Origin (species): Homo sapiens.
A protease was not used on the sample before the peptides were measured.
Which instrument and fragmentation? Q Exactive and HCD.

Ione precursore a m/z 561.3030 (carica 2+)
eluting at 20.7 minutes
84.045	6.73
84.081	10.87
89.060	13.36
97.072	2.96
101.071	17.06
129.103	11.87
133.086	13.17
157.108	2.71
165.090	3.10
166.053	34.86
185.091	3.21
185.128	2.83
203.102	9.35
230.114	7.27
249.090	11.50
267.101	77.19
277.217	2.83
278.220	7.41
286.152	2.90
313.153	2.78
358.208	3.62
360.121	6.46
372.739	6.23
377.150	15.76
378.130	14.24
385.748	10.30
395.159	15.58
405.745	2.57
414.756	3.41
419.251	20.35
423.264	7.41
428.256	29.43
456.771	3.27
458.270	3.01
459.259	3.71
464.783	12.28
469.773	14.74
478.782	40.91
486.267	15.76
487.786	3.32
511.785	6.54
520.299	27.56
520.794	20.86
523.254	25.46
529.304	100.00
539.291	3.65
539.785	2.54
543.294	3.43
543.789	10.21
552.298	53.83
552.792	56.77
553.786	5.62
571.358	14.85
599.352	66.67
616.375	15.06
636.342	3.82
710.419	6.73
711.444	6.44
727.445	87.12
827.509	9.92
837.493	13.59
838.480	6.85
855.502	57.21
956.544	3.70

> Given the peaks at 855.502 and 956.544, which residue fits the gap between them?
The distance between the peaks is 101.042, which fits the residue mass of threonine (T), 101.048.

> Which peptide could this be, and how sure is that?
RETVIKQTM[Oxidation]
Estimated confidence: very high

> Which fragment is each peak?
529.304 = precursor-CH4SO^2+, 727.445 = b6, 267.101 = y2, 599.352 = b5, 855.502 = b7, 552.792 = precursor-NH3^2+, 552.298 = precursor-H2O^2+, 478.782 = b8^2+, 166.053 = y1, 428.256 = b7^2+, 523.254 = y4, 419.251 = b7-H2O^2+, 101.071 = Q immonium, 377.150 = y3-H2O, 486.267 = b4, 395.159 = y3, 571.358 = a5, 469.773 = b8-H2O^2+, 378.130 = y3-NH3, 837.493 = b7-H2O, 249.090 = y2-H2O, 84.081 = K-NH3 immonium, 827.509 = a7, 203.102 = y2-CH4SO, 230.114 = internal QT, 838.480 = b7-NH3, 84.045 = E-H2O immonium, 710.419 = b6-NH3, 636.342 = y5, 459.259 = y4-CH4SO, 956.544 = b8, 358.208 = internal KQT, 458.270 = a4, 286.152 = b2